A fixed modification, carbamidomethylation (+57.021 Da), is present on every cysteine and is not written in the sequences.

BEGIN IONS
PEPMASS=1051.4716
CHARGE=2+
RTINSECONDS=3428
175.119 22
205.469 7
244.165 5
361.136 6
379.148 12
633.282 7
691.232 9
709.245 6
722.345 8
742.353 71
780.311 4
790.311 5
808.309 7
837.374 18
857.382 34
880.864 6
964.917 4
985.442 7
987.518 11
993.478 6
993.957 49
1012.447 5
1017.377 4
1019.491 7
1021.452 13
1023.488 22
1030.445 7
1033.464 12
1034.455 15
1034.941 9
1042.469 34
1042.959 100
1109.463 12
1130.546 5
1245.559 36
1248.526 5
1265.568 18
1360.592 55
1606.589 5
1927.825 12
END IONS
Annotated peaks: 175.119 y1 | 633.282 y9^2 | 722.345 b6 | 742.353 y5 | 837.374 b7 | 857.382 y6 | 880.864 y13^2 | 985.442 y15-NH3^2 | 993.478 b8 | 993.957 y15^2 | 1042.469 precursor-H2O^2 | 1042.959 precursor-NH3^2 | 1109.463 y8 | 1130.546 b9 | 1245.559 b10 | 1248.526 y9-NH3 | 1265.568 y9 | 1360.592 b11 | 1927.825 b15
Possible sequences:
#1 DLLHNEDRHDDYFQER, 99%
Modifications: none | Precursor error: +1.8 ppm | Intensity explained: 74% | Taxon: Homo sapiens | Measured neutral mass: 2100.929 Da | Stretches of unproven order: H4-E6, Y12-E15

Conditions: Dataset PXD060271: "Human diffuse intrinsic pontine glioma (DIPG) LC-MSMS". The sample originates from Homo sapiens. Cleaved with trypsin. The measurements used Q Exactive HF as the mass spectrometer and HCD for fragmentation.